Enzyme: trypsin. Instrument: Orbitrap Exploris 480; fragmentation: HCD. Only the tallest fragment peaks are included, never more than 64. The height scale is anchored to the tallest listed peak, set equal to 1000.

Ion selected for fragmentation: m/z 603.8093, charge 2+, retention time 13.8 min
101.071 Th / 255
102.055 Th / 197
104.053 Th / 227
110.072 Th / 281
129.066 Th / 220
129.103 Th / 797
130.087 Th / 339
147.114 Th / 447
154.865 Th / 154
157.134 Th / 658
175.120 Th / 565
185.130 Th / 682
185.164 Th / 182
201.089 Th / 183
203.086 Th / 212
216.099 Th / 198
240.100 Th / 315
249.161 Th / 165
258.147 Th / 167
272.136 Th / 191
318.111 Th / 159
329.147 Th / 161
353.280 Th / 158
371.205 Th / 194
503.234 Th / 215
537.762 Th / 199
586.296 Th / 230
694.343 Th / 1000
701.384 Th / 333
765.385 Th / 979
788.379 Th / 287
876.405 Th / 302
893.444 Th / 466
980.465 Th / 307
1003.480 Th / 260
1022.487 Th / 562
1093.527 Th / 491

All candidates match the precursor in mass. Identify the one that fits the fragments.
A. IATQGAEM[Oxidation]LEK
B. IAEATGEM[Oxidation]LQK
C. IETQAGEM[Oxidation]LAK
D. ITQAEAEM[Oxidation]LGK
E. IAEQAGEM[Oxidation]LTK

Choice E (IAEQAGEM[Oxidation]LTK).

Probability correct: 99%
Fragment assignments: Q immonium (101.071), E immonium (102.055), M immonium (104.053), int AG (129.066), y1-H2O+ (129.103), y1-NH3+ (130.087), y1+ (147.114), a2+ (157.134), b2+ (185.130), int AE (201.089), int AEQ (329.147), y9-NH3++ (503.234), y6+ (694.343), y7-CH4SO+ (701.384), y7+ (765.385), y8+ (893.444), y9+ (1022.487), y10+ (1093.527)